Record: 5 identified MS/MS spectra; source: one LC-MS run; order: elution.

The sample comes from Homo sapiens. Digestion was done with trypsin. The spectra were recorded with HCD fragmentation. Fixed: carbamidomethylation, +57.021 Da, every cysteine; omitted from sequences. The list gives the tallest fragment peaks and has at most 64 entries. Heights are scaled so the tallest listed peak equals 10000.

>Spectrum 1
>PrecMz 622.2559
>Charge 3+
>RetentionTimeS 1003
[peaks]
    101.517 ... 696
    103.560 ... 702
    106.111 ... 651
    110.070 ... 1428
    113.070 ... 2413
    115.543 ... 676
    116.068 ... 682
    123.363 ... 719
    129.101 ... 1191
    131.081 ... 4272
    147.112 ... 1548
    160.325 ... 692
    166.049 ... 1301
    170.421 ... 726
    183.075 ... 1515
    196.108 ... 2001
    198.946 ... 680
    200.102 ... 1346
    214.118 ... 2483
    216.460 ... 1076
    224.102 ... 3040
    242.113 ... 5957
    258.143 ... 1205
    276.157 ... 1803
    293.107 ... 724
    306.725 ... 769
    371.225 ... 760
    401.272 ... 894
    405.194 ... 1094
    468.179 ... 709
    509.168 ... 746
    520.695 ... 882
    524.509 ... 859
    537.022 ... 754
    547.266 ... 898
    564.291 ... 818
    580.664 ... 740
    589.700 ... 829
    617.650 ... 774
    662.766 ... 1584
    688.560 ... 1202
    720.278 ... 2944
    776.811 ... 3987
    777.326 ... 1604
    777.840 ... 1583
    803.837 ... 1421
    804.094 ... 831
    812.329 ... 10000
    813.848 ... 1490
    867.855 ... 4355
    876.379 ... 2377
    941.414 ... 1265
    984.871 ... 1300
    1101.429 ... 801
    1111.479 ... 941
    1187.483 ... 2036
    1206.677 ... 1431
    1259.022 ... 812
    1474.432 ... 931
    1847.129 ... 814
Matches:
#1 [Acetyl]-AQALDHSCSCCKEEK | 0.99
Error: -4.9 ppm
Organism: Homo sapiens
Peaks accounted for:
147.112  y1+
276.157  y2+
405.194  y3+
662.766  y10++
720.278  y11++
776.811  y12++
812.329  y13++
242.113  b2+
129.101  y1-H2O+
258.143  y2-H2O+
867.855  y14-NH3++
224.102  b2-H2O+
214.118  a2+
200.102  QA internal
110.070  immonium H

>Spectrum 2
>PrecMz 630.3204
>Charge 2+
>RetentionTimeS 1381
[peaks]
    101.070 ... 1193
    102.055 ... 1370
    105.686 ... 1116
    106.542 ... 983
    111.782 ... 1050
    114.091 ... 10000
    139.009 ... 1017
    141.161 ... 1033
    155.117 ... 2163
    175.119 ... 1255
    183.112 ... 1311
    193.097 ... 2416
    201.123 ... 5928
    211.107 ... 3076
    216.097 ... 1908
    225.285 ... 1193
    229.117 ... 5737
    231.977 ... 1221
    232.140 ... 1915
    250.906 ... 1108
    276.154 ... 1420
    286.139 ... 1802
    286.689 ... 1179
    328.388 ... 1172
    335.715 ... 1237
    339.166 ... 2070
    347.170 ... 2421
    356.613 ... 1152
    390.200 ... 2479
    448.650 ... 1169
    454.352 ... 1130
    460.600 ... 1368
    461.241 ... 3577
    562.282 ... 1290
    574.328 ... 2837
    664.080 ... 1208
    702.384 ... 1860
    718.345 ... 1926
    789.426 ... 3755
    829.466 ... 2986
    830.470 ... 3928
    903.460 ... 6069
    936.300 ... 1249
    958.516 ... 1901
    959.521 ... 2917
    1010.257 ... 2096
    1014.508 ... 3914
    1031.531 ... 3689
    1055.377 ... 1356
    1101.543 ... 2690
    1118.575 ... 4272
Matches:
#1 [Acetyl]-VSQNSQLANEK | 0.90
Error: +8.6 ppm
Organism: Homo sapiens
Peaks accounted for:
276.154  y2+
390.200  y3+
461.241  y4+
574.328  y5+
702.384  y6+
789.426  y7+
903.460  y8+
1031.531  y9+
229.117  b2+
1014.508  y9-NH3+
1101.543  y10-NH3+
211.107  b2-H2O+
339.166  b3-H2O+
114.091  a1+
201.123  a2+
216.097  SQ internal
102.055  immonium E

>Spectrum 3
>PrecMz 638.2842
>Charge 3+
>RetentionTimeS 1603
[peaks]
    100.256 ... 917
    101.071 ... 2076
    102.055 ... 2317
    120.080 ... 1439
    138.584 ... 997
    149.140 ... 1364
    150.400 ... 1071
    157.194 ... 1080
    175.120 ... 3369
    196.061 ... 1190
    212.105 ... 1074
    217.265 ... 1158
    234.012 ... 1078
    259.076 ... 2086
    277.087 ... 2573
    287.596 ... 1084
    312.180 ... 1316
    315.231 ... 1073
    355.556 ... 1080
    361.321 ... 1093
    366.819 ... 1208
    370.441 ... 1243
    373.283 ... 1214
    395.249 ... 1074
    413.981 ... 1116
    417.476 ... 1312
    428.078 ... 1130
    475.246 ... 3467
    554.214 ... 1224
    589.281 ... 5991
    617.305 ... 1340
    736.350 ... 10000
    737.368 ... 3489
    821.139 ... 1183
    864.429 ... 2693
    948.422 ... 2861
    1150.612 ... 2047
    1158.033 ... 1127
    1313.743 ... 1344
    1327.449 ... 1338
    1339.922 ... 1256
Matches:
#1 EM[Oxidation]VKAEEDTQFNYHR | 0.90
Error: -5.9 ppm
Organism: Homo sapiens
Peaks accounted for:
175.120  y1+
312.180  y2+
475.246  y3+
589.281  y4+
736.350  y5+
864.429  y6+
277.087  b2+
948.422  y7-NH3+
259.076  b2-H2O+
102.055  a1+
101.071  immonium Q
120.080  immonium F

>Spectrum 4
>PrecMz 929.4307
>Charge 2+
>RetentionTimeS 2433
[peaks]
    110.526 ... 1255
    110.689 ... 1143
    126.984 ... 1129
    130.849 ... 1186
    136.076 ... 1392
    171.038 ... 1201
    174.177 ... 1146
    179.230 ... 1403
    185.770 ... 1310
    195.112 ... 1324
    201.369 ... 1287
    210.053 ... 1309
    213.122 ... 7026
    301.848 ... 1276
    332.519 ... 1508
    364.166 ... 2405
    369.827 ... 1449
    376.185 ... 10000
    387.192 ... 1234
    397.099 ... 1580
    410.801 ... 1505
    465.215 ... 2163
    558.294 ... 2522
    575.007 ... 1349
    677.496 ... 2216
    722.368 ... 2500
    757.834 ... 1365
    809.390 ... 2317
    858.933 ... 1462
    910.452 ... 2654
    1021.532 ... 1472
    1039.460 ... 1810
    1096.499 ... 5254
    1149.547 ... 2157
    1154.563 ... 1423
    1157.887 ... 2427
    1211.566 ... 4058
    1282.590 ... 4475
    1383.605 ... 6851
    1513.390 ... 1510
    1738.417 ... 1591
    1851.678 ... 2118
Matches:
#1 [Acetyl]-LGYVTADGETSGSITCGK | 0.90
Error: +0.3 ppm
Organism: Homo sapiens
Peaks accounted for:
364.166  y3+
465.215  y4+
809.390  y8+
1039.460  y10+
1096.499  y11+
1383.605  y14+
213.122  b2+
376.185  b3+
195.112  b2-H2O+
558.294  b5-H2O+
136.076  immonium Y

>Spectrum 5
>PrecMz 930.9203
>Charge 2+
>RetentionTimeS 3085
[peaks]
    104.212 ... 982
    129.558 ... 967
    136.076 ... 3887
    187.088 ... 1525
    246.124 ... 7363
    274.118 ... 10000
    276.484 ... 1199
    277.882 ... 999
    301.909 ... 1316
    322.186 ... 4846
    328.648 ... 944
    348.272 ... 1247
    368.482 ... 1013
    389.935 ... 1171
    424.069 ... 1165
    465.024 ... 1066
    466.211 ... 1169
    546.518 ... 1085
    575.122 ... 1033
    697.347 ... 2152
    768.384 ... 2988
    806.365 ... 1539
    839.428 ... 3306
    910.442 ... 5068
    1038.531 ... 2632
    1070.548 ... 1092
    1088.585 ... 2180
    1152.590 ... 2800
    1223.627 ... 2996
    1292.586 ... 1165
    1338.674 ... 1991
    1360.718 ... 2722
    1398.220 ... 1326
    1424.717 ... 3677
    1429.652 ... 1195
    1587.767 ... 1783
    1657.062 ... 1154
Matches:
#1 SWYSNANQAAAM[Oxidation]LDFR | 0.90
Error: -0.0 ppm
Organism: Homo sapiens
Peaks accounted for:
322.186  y2+
768.384  y6+
910.442  y8+
274.118  b2+
246.124  a2+
136.076  immonium Y